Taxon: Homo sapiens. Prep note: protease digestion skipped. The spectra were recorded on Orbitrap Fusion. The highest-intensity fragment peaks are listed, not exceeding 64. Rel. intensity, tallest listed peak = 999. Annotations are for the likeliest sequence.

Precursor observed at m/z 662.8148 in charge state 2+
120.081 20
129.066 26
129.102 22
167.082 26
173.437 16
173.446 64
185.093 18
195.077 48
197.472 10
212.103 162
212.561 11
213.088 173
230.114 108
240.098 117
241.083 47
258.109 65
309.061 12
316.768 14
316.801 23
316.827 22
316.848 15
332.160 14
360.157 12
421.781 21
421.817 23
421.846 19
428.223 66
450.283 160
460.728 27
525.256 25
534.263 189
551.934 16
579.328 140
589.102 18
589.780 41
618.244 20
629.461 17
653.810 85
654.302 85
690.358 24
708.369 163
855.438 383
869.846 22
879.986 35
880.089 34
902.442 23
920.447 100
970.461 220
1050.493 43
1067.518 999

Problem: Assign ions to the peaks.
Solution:
* 450.283 = y3 +KRF
* 579.328 = y4 +E
* 708.369 = y5 +E
* 855.438 = y6 +F
* 428.223 = y6++
* 970.461 = y7 +D
* 1067.518 = y8 +P
* 534.263 = y8++
* 258.109 = b2 +QE
* 690.358 = y5-H2O
* 1050.493 = y8-NH3
* 525.256 = y8-H2O++
* 589.780 = y9-H2O++
* 240.098 = b2-H2O
* 241.083 = b2-NH3
* 230.114 = a2
* 653.810 = parent-H2O++
* 654.302 = parent-NH3++
* 185.093 = PD-CO internal
* 213.088 = PD internal
* 360.157 = PDF internal
* 618.244 = PDFEE internal
* 120.081 = F immonium

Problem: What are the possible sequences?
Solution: QEPDFEEKRF
Confidence in the match: 0.99

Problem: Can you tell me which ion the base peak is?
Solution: m/z 1067.518 is identified as y8, representing the last 8 residues (PDFEEKRF), charge 1+.